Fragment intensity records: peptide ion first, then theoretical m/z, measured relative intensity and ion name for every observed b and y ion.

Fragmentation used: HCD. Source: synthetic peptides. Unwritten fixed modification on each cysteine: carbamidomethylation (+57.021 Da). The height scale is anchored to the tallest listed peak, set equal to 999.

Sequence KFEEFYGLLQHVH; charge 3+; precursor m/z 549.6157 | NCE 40
156.08	999	y1
196.61	60	y3++
255.15	529	y2
260.63	20	y4++
276.17	110	b2
317.18	150	y5++
373.72	30	y6++
392.20	689	y3
402.23	30	y7++
405.21	110	b3
520.26	270	y4
534.26	290	b4
633.35	490	y5
681.32	619	b5
746.43	80	y6
803.45	310	y7
844.39	40	b6
901.41	330	b7
966.52	80	y8
1014.49	120	b8
1113.58	20	y9

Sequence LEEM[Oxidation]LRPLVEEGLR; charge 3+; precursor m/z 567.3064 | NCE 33
175.12	143	y1
243.13	416	b2
345.22	190	y3
372.18	36	b3
394.70	36	b6++
443.23	24	b7++
456.76	36	y8++
474.27	190	y4
519.21	12	b4
534.81	131	y9++
591.35	226	y10++
603.31	202	y5
664.87	238	y11++
702.38	107	y6
729.39	999	y12++
788.40	24	b6
793.91	654	y13++
815.46	24	y7
912.51	190	y8

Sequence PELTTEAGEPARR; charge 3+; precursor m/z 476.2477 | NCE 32
175.12	90	y1
227.10	330	b2
250.16	100	y4++
340.19	50	b3
343.19	20	y6++
378.71	160	y7++
441.23	10	b4
443.23	50	y8++
493.75	180	y9++
499.31	100	y4
544.28	490	y10++
600.82	999	y11++
665.34	759	y12++
671.32	10	b6
685.37	20	y6
756.41	30	y7
885.45	10	y8
986.50	10	y9

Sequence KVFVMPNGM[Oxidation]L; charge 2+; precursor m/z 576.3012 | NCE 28
132.10	190	y1
228.17	100	b2
279.14	150	y2
336.16	100	y3
351.70	10	b6++
375.24	120	b3
408.73	60	b7++
437.24	270	b8++
450.20	30	y4
474.31	470	b4
510.75	90	b9++
547.25	999	y5
605.35	749	b5
678.29	500	y6
702.40	20	b6
777.36	20	y7
816.44	70	b7
873.47	320	b8
924.43	30	y8
1020.50	140	b9

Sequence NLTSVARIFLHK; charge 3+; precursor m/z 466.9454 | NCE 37
147.11	930	y1
228.13	379	b2
284.17	999	y2
329.18	69	b3
397.26	149	y3
407.26	46	y6++
428.26	103	b8++
442.78	356	y7++
492.31	368	y8++
535.83	632	y9++
544.32	115	y4
586.35	769	y10++
642.89	46	y11++
657.41	80	y5
813.51	46	y6
855.50	92	b8
884.55	207	y7
983.61	264	y8
1070.65	115	y9

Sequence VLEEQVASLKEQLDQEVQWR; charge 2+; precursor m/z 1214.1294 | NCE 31
175.12	280	y1
213.16	290	b2
342.20	200	b3
361.20	240	y2
471.24	160	b4
489.26	370	y3
588.33	340	y4
599.30	529	b5
698.37	310	b6
717.37	130	y5
729.87	120	y11++
769.41	270	b7
829.93	100	y13++
845.43	999	y6
856.44	200	b8
865.45	100	y14++
960.45	440	y7
979.01	180	y16++
1043.53	200	y17++
1073.54	330	y8
1108.05	210	y18++
1201.60	529	y9
1226.66	220	b11
1330.64	859	y10
1458.73	829	y11
1571.82	430	y12
1582.83	140	b14
1658.85	649	y13
1729.89	719	y14

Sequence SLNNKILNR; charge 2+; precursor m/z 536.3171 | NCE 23
175.12	245	y1
201.12	315	b2
289.16	175	y2
315.17	88	b3
402.25	438	y3
429.21	105	b4
436.26	999	y7++
492.80	105	y8++
515.33	631	y4
557.30	70	b5
643.42	228	y5
670.39	175	b6
757.47	228	y6
783.47	88	b7
871.51	473	y7
897.52	70	b8

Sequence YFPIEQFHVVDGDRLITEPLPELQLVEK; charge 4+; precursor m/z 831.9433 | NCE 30
147.11	120	y1
276.16	140	y2
311.14	420	b2
375.22	120	y3
478.28	819	y8++
488.31	100	y4
583.34	60	y10++
616.37	60	y5
729.45	180	y6
858.49	100	y7
889.52	60	y15++
935.50	120	y24+++
955.55	999	y8
965.50	60	b16++
973.19	80	y25+++
975.55	160	y17++
1005.54	899	y26+++
1033.06	60	y18++
1080.54	100	b18++
1082.60	200	y19++
1132.13	100	y20++
1165.68	160	y10
1185.61	60	b20++
1200.66	180	y21++
1274.19	60	y22++
1395.77	40	y12